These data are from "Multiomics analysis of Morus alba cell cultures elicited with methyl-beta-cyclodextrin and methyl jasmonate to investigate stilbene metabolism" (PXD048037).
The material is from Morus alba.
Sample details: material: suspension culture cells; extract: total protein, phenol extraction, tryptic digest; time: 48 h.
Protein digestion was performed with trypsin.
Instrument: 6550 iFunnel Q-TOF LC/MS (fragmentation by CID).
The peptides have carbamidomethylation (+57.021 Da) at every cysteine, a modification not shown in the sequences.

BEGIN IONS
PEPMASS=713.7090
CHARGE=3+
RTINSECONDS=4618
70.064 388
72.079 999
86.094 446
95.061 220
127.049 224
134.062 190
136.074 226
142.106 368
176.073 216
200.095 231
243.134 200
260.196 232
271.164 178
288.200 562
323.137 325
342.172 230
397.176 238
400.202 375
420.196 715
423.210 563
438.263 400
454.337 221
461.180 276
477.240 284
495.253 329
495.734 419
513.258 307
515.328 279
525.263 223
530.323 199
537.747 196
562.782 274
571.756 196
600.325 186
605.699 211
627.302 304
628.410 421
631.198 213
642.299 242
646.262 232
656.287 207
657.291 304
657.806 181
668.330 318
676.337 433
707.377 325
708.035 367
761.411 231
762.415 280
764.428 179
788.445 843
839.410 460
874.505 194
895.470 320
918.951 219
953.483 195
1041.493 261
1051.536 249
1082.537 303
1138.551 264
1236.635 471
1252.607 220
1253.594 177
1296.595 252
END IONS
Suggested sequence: VYHPNIDLEGNVCLNILR
Probability correct: 90%
Molecular formula: C94H151N27O28S
Precursor mass error: +5.1 ppm
Bonds covered: 8 of 17
Precursor neutral mass: 2138.105 Da
Order taken from the database: V1-H3, P4-D7, L8-G10, N15-I16, L17-R18
Identified fragments: 70.064 -> imm. P, 72.079 -> imm. V, 86.094 -> imm. L/I, 136.074 -> imm. Y, 288.200 -> y2, 400.202 -> b3, 515.328 -> y4, 628.410 -> y5, 676.337 -> b12^2, 708.035 -> precursor-NH3^3, 788.445 -> y6, 839.410 -> b7, 1138.551 -> b10, 1252.607 -> b11